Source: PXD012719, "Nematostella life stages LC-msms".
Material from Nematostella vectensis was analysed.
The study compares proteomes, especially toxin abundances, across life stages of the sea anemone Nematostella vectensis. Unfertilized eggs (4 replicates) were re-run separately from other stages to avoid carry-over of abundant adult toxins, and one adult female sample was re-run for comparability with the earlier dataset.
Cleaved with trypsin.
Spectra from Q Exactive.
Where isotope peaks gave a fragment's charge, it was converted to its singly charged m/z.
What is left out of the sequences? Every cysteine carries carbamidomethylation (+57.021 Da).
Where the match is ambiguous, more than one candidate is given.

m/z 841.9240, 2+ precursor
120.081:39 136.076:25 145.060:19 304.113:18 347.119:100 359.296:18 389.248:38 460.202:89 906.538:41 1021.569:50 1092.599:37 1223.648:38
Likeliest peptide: [Carbamyl]-TSDIMADAAYVILTR - strong
Modifications: carbamylation on the N-terminus; Calculated mass: 1681.8345 Da; Precursor error: -0.6 ppm; Matched intensity: 85%; Bonds covered: 7 of 14; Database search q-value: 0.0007; Order taken from the database: S2-D3, A8-I12, L13-R15
Marked peaks:
immonium Y	136.076
b1	145.060
b3	347.119
y3	389.248
b4	460.202
y8	906.538
y9	1021.569
y10	1092.599
y11	1223.648